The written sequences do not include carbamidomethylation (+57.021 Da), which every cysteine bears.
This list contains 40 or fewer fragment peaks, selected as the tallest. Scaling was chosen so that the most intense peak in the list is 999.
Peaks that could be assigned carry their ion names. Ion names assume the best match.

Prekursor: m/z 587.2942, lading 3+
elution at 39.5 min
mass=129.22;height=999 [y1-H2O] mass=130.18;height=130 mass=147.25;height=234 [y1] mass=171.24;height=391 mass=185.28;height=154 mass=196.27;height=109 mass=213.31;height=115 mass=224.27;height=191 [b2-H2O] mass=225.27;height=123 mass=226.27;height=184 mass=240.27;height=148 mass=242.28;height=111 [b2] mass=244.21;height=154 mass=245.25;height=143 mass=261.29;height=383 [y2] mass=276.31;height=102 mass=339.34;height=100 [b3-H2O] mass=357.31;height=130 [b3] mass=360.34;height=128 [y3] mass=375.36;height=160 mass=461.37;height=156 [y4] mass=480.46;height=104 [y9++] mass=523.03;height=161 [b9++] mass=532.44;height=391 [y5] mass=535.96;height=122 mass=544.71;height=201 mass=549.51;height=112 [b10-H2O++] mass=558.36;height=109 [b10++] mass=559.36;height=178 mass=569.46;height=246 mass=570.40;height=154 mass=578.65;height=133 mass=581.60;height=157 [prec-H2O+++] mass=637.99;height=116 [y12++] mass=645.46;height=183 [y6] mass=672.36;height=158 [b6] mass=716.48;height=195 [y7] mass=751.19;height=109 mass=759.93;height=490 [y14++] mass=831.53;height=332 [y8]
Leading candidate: [Acetyl]-AKDEADEKDAIATVNK
Reliability: moderate
Neutral mass: 1758.861 Da

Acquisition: Sample: Salmonella phage SPN3US. Conditions of this sample: material: cells; medium: M9CA medium with glucose. Proteolytic enzyme: trypsin. Measured on Orbitrap Fusion Lumos. Fragment masses are of low resolution, good to about 0.5 m/z.